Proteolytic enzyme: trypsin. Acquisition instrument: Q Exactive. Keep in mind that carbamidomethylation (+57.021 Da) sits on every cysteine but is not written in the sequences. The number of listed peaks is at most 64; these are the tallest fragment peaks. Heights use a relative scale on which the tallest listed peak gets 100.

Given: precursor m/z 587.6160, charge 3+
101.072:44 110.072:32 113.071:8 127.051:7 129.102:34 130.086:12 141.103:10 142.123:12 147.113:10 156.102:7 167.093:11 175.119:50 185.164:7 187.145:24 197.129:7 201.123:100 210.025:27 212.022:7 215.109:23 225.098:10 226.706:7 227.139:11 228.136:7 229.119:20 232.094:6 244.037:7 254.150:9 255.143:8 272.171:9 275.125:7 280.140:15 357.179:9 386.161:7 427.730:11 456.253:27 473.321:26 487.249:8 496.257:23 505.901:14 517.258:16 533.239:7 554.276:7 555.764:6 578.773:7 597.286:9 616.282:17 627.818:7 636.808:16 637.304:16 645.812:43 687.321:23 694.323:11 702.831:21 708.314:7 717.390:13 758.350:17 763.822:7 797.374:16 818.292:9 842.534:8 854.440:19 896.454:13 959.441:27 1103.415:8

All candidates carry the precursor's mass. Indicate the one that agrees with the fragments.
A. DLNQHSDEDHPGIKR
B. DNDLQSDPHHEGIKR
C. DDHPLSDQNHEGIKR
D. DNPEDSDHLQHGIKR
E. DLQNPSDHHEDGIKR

Selected: E, DLQNPSDHHEDGIKR. The counts of b and y ions that match are 4 for A, 2 for B, 2 for C, 2 for D and 11 for E.

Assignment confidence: very high
Assignments:
175.119,y1
473.321,y4
717.390,y6
854.440,y7
427.730,y7++
496.257,y8++
597.286,y10++
645.812,y11++
702.831,y12++
229.119,b2
357.179,b3
487.249,y8-H2O++
636.808,y11-H2O++
694.323,y12-NH3++
758.350,y13-NH3++
637.304,b6-H2O
201.123,a2
275.125,HH internal
101.072,Imm-Q
110.072,Imm-H